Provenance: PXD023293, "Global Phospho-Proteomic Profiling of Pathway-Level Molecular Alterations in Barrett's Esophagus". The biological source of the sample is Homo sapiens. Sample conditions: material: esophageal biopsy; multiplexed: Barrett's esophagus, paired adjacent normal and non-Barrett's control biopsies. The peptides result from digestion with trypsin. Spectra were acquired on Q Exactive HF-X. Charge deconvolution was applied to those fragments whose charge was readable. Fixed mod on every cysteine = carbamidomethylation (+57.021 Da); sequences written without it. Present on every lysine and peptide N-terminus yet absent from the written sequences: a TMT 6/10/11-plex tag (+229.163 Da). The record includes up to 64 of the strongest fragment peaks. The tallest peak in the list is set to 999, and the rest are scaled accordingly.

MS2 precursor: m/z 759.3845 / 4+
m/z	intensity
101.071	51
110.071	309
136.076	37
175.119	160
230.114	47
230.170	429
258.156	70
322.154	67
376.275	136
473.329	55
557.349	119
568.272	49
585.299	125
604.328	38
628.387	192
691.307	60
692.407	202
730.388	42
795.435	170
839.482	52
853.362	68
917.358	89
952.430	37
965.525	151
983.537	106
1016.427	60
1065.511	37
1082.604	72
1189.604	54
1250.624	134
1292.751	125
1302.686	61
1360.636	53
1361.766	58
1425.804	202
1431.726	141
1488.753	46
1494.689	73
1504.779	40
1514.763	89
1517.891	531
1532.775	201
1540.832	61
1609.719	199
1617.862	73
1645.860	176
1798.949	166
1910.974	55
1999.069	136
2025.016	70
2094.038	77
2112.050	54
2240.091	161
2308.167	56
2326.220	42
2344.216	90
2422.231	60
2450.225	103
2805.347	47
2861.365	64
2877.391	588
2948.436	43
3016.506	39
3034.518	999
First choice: WCDKSDEDDWSKPLPPSER [fairly high, 90%]
Modified residues: only the fixed ones; Chemical formula: C125[13C]12H207N30[15N]3O42S; Explained intensity: 38%; Backbone bonds with an ion: 7 of 18; From protein: ATP-dependent RNA helicase DDX3X (DDX3X, O00571); Position in protein: 127-145; Protein's organism: Homo sapiens; Observed mass: 3033.509 Da; Residues the ladder does not order: W1-D3, K4-D6, E7-D8, W10-K12, P13-L14, P15-E18
Ion assignments: y1 = 175.119, y5 = 585.299, y7 = 795.435, y10 = 1425.804, y11 = 1540.832, y16 = 2344.216, b3 = 691.307, b6 = 1250.624, b8 = 1494.689, b9 = 1609.719, b12 = 2240.091, b14 = 2450.225, y5-NH3 = 568.272, y16-H2O = 2326.220, a14 = 2422.231, prec = 3034.518, tag ion = 230.170